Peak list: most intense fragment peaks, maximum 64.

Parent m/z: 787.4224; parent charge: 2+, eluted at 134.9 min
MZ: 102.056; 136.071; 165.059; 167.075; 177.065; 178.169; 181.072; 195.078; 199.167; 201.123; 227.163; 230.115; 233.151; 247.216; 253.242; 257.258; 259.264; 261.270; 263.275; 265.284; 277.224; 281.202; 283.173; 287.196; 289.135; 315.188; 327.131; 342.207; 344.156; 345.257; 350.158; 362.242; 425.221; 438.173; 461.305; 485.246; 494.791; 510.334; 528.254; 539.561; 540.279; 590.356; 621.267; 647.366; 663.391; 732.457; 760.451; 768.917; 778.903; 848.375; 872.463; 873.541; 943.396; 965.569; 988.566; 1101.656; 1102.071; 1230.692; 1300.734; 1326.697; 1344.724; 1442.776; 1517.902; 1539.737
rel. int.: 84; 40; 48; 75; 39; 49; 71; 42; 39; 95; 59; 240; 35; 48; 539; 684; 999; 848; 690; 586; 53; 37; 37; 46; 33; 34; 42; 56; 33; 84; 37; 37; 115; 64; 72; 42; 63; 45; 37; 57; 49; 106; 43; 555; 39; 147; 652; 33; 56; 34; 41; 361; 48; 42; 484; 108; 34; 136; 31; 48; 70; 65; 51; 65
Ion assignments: 760.451 = b5, 647.366 = b4, 988.566 = b7, 873.541 = b6, 230.115 = y2, 732.457 = a5, 1230.692 = b9, 1101.656 = b8, 590.356 = b3, 102.056 = Imm-E, 461.305 = b2, 1344.724 = b10, 778.903 = precursor-NH3++, 1326.697 = b10-H2O, 327.131 = y3-NH3, 362.242 = b1, 344.156 = y3
Top hit: (tmtpro)-GVEGLIDIENPN
Assignment confidence: 99%
Chemical formula: C62[13C]7H113N15[15N]2O24; Backbone bonds with an ion: 10 of 11; Observed mass: 1572.830 Da; Termini: one end was not made by the enzyme

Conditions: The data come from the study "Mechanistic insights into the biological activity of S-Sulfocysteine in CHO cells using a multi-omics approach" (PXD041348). Taxonomy: Cricetulus griseus. The sample: run type: fraction series; strain: CHO-K1 GS; material: cells; extract: tryptic peptides, high pH reversed-phase fraction; fraction: fraction 1. Digestion: trypsin. MS/MS acquired on timsTOF Pro.